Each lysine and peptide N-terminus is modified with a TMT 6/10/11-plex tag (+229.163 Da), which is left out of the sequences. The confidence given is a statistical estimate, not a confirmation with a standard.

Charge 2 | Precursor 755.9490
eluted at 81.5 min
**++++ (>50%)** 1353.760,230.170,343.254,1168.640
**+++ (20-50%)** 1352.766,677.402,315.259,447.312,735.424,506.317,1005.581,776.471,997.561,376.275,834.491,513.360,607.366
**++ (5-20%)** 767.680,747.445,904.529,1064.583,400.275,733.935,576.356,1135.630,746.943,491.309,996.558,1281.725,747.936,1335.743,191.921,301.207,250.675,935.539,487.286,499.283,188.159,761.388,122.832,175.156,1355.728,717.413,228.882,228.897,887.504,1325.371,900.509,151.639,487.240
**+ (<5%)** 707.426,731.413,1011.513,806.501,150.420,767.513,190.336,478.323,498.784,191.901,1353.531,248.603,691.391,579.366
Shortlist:
1. IYTQVTEAK [99%]
Elemental formula: C63[13C]8H117N13[15N]2O20 | Calculated monoisotopic mass: 1509.8808 Da | Share of listed intensity explained: 57% | Backbone bonds with an ion: 8 of 8 | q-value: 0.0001 | Observed mass: 1509.883 Da | Residues whose order the peaks leave open: none
Fragment annotation:
  230.170 tag ion
  315.259 a(1)
  343.254 b(1)
  376.275 y(1)
  447.312 y(2)
  478.323 a(2)
  506.317 b(2)
  576.356 y(3)
  579.366 a(3)
  607.366 b(3)
  677.402 y(4)
  707.426 a(4)
  717.413 b(4)-H2O
  735.424 b(4)
  746.943 prec-H2O++
  747.445 prec-H2O++ M+1
  776.471 y(5)
  806.501 a(5)
  834.491 b(5)
  887.504 y(6)-NH3
  904.529 y(6)
  935.539 b(6)
  1005.581 y(7)
  1064.583 b(7)
  1168.640 y(8)

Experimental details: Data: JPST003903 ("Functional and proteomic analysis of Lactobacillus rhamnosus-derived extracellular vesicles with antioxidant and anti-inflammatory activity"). The biological material was derived from Lacticaseibacillus rhamnosus. The study compares the proteomes of naturally secreted extracellular vesicles (EVs) and artificially generated cell-derived vesicles (CDVs) from a water kefir isolate of Lactobacillus rhamnosus. The vesicle types were also compared in antioxidant and anti-inflammatory cell assays. Six samples were TMT 6-plex labelled and pooled into one LC-MS/MS run. Conditions of this sample: strain: BS-Pro-8 (KCTC 15876BP); material: bacterial vesicles (extracellular vesicles and cell-derived vesicles, pooled); method: TMT 6-plex, nano-LC C18, Orbitrap Exploris 480; tmt channels: extracellular vesicles and cell-derived vesicles. Proteins were digested with trypsin. Fragmentation technique: HCD.